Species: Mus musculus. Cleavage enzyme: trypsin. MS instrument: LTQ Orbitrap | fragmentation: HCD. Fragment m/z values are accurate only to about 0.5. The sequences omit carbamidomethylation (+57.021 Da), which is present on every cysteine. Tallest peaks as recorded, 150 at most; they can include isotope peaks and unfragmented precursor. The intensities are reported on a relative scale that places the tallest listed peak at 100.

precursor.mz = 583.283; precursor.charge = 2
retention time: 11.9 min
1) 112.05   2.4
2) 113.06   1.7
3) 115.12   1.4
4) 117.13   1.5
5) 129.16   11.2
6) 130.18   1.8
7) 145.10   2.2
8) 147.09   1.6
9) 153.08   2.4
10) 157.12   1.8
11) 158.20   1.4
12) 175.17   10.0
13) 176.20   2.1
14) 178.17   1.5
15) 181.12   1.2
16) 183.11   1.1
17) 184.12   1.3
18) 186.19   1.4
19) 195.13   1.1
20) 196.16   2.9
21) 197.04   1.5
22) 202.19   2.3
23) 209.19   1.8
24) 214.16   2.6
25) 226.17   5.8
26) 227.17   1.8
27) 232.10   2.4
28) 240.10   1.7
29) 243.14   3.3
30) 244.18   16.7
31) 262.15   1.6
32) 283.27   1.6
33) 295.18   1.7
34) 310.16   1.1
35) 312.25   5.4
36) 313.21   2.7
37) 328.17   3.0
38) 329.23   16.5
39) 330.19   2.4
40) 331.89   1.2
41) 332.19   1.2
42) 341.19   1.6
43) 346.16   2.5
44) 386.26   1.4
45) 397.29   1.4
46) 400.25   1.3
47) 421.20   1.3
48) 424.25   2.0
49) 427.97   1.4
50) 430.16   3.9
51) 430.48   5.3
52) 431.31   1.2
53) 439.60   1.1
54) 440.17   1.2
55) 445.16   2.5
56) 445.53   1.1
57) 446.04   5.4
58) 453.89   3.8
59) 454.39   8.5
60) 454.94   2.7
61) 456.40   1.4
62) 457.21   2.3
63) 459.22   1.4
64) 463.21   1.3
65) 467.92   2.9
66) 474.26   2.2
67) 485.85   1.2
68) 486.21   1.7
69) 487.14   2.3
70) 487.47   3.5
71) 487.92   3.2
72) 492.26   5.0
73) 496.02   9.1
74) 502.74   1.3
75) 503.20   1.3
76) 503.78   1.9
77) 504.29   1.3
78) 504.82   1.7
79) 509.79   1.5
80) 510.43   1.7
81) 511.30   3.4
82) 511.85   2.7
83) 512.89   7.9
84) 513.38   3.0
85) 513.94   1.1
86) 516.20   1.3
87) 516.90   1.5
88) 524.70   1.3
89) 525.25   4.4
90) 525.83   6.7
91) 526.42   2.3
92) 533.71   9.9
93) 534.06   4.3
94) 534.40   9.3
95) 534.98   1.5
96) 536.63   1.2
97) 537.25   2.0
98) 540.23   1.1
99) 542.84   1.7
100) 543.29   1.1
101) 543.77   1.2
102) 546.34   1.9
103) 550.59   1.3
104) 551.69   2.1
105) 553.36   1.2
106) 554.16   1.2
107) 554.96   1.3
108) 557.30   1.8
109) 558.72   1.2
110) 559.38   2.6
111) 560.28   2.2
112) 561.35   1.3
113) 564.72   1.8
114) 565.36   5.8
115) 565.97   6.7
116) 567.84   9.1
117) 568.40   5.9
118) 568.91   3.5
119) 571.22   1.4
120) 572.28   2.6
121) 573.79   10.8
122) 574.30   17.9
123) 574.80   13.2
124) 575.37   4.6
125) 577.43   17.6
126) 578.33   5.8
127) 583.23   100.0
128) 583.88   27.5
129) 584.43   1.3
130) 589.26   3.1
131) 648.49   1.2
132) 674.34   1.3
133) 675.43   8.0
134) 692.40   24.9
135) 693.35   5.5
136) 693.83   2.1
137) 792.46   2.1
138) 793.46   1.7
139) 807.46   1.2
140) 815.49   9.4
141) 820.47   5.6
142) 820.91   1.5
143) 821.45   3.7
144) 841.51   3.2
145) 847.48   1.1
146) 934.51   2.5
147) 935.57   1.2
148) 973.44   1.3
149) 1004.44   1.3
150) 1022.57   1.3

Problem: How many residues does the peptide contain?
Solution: Number of residues: 11.

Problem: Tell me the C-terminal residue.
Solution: R (arginine).

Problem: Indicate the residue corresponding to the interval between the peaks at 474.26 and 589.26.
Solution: It works out to 115.00, which fits aspartate (D) (residue mass 115.03).

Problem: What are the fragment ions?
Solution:
y1 +R 175.17
y3 +PG 329.23
y4 +T 430.48
y5 +F 577.43
y6 +D 692.40
y7 +K 820.47
y9 2+ +SN 511.30
b2 +GS 145.10
b4 +SN 346.16
b5 +K 474.26
b6 +D 589.26
y1-H2O 157.12
y3-NH3 312.25
y5-H2O 559.38
y6-H2O 674.34
b4-H2O 328.17
b5-NH3 457.21
b6-H2O 571.22
b6-NH3 572.28
b10-H2O 973.44
a2 117.13
parent-H2O 2+ 574.30
y4 isotope 431.31
y5 isotope 578.33
y6 isotope 693.35

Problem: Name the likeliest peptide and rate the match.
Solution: GSSNKDFTPGR
Certainty: almost certain

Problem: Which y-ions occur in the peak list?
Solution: y1, y3, y4, y5, y6, y7 and y9.